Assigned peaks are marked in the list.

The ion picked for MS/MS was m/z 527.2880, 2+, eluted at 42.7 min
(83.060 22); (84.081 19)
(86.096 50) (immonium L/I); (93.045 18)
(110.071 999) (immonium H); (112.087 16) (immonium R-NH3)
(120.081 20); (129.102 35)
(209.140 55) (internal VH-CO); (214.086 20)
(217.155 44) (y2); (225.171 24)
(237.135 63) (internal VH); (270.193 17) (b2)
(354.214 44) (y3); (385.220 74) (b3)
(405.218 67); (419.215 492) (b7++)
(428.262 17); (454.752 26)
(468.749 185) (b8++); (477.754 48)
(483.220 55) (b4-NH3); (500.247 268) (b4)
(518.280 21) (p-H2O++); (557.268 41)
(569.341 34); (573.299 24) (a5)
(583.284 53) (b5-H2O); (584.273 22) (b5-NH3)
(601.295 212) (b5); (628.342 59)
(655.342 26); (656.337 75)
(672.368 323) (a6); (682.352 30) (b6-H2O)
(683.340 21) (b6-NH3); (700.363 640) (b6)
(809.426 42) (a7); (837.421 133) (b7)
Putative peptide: RLDDTVHVV (confidence 0.99)
Mass error: -0.0 ppm
Intensity explained: 88%
Cleavages seen: 7 of 8

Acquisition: The sample under study is from Homo sapiens. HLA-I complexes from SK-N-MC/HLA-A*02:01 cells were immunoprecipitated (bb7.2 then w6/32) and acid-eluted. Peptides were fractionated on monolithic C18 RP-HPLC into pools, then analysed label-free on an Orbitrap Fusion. Recorded for this sample: run type: fraction series; strain: SK-N-MC expressing HLA-A*02:01; material: cells; health: Ewing sarcoma; treatment: interferon gamma; dose: 100 IU/mL; time: 24 h; extract: HLA class I peptides (bb7.2 immunoprecipitation); fraction: 6. Measurement was carried out with no protease digestion. Acquisition details: instrument Orbitrap Fusion, fragmentation HCD.